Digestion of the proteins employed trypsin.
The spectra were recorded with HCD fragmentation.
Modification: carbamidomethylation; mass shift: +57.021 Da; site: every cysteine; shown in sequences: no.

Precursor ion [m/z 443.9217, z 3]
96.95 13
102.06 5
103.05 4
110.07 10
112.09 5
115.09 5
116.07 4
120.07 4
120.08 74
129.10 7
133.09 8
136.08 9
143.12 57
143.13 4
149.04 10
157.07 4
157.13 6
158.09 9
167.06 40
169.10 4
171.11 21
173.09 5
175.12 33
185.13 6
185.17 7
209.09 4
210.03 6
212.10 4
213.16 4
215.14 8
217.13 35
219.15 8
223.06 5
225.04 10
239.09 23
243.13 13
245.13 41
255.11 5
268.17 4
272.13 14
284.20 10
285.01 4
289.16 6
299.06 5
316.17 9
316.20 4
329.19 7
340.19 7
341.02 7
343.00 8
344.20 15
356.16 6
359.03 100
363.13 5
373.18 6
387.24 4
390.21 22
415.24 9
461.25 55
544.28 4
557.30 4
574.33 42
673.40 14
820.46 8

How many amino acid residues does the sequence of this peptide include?
It has 12 residues.

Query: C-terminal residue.
The residue is arginine (R).

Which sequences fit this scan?
AVIEPFVIATNR
Estimated probability: 0.99

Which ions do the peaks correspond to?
{"102.06": "Imm-E", "112.09": "Imm-R-NH3", "120.08": "Imm-F", "143.12": "a2", "157.13": "IA-CO internal", "158.09": "y1-NH3", "171.11": "b2", "173.09": "AT internal", "175.12": "y1", "185.13": "IA internal", "185.17": "VI-CO internal", "213.16": "VI internal", "215.14": "IE-CO internal", "217.13": "PF-CO internal", "243.13": "IE internal", "245.13": "PF internal", "272.13": "y2-NH3", "284.20": "b3", "289.16": "y2", "340.19": "IEP internal", "344.20": "PFV internal", "373.18": "y3-NH3", "390.21": "y3", "461.25": "y4", "557.30": "y5-NH3", "574.33": "y5", "673.40": "y6", "820.46": "y7"}

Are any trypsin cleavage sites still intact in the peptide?
Missed cleavages: none.

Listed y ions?
y1, y2, y3, y4, y5, y6 and y7.

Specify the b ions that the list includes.
b2 and b3.

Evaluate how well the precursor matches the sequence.
From the calculated m/z, 443.9224, an error of -1.5 ppm follows.